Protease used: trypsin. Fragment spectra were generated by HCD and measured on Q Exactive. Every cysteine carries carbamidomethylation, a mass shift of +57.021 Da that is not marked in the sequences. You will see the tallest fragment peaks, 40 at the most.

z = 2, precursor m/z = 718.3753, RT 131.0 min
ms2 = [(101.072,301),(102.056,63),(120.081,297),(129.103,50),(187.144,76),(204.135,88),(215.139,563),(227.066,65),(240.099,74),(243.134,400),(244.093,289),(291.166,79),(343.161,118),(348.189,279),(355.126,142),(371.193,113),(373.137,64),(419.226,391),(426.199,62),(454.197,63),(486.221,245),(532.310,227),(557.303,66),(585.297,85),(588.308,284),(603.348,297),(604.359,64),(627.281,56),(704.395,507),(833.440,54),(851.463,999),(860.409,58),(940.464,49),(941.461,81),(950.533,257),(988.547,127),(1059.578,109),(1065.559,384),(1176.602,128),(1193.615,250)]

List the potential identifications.
LEQDVFTALAGSGK (firm)

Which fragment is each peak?
* 101.072 = immonium Q
* 102.056 = immonium E
* 120.081 = immonium F
* 129.103 = y1-H2O
* 204.135 = y2
* 215.139 = a2
* 243.134 = b2
* 244.093 = internal QD
* 291.166 = y3
* 343.161 = internal QDV
* 348.189 = y4
* 355.126 = internal EQD-H2O
* 371.193 = b3
* 373.137 = internal EQD
* 419.226 = y5
* 486.221 = b4
* 532.310 = y6
* 588.308 = y12-H2O²⁺
* 603.348 = y7
* 704.395 = y8
* 851.463 = y9
* 950.533 = y10
* 1065.559 = y11
* 1176.602 = y12-NH3
* 1193.615 = y12

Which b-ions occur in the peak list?
b2, b3 and b4.

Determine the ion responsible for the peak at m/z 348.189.
m/z 348.189 is assigned as y4, that is, the last 4 residues (GSGK), charge 1+.

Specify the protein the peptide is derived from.
GDP-mannose pyrophosphorylase A (GMPPA, F1NYN9, Gallus gallus), residues 230 to 243.

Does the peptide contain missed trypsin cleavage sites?
No missed cleavages.